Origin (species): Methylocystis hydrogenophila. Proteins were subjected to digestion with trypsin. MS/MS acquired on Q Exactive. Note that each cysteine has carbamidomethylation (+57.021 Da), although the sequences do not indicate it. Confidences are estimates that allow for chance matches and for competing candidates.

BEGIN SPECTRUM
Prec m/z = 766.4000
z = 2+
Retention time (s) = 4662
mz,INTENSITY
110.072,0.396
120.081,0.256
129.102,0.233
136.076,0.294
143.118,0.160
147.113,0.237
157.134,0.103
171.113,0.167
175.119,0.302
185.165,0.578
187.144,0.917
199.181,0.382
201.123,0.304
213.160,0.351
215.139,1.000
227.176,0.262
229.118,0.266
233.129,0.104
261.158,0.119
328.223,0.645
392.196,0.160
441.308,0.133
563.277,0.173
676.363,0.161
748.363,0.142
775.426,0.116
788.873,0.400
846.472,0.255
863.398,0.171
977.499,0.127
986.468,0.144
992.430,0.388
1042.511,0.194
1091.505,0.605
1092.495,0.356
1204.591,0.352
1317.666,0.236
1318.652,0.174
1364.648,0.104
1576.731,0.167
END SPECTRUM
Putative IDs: {"TILIVEDNELNMK": "highly likely"}
Modifications: none; Chemical formula: C66H114N16O23S; Monoisotopic mass: 1530.7963 Da; Precursor error: -7.1 ppm; Matched intensity: 63%; Precursor neutral mass: 1530.785 Da; Stretches of unproven order: T1-I2, N8-L10, N11-M12
Matched peaks:
147.11 y1
392.20 y3
748.36 y6
863.40 y7
992.43 y8
1091.51 y9
1204.59 y10
1317.67 y11
215.14 b2
328.22 b3
441.31 b4
129.10 y1-H2O
187.14 a2
185.17 IV-CO internal
199.18 IL-CO internal
201.12 VE-CO internal
213.16 IV internal
227.18 IL internal
229.12 VE internal